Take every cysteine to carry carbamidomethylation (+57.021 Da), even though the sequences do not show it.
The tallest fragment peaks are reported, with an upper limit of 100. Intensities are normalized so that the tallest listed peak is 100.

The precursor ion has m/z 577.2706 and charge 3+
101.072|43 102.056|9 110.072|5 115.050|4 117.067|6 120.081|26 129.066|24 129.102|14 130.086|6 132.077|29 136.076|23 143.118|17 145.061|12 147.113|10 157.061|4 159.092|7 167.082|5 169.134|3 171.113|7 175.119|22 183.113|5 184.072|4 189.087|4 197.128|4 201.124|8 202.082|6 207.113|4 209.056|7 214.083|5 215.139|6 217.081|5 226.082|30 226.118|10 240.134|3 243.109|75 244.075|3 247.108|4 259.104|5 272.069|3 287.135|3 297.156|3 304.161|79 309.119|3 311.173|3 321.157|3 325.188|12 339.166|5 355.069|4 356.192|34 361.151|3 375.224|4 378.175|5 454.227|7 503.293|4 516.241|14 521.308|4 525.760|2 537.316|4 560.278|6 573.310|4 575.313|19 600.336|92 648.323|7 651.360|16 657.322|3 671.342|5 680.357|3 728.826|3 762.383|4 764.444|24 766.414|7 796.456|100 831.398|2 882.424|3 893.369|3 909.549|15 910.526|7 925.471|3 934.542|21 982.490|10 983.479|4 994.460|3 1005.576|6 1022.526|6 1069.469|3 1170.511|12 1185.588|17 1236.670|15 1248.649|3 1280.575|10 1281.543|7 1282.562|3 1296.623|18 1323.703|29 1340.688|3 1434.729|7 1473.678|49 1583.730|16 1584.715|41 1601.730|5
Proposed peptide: GAQCQYLHE(+14.02)LPDER
Assignment confidence: fairly confident, 85%
Modifications: methylation on E9; Formula: C73H112N22O25S; Calculated mass: 1728.7890 Da; Precursor error: +0.6 ppm; Share of listed intensity explained: 30%; Protein match: C3H1-type domain-containing protein (Tb03.27F10.750, Q57WV7); Location: 103-116; Residues whose order the peaks leave open: G1-A2, L7-L10, P11-D12
Marked peaks:
- y2, 304.161
- y11, 1473.678
- a2, 101.072
- y12-NH3, 1584.715
- b2, 129.066
- imm Y, 136.076
- y1, 175.119
- y10-NH3, 1296.623
- y9, 1185.588
- y12-H2O, 1583.730
- y4, 516.241
- imm E, 102.056
- y10-H2O 2+, 648.323
- y8, 1022.526
- y12, 1601.730
- imm H, 110.072
- y2-NH3, 287.135
- y11-NH3 2+, 728.826
- y10 2+, 657.322

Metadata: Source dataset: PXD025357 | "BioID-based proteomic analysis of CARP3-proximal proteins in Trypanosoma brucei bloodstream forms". The sample under study is from Trypanosoma brucei. The study asks which proteins lie close to the flagellar tip protein CARP3, which is needed for social motility and tsetse fly salivary gland colonization in Trypanosoma brucei. The enzyme used for digestion was trypsin. Instrument of acquisition: Q Exactive. Note that fragments of known charge are reported as if singly charged.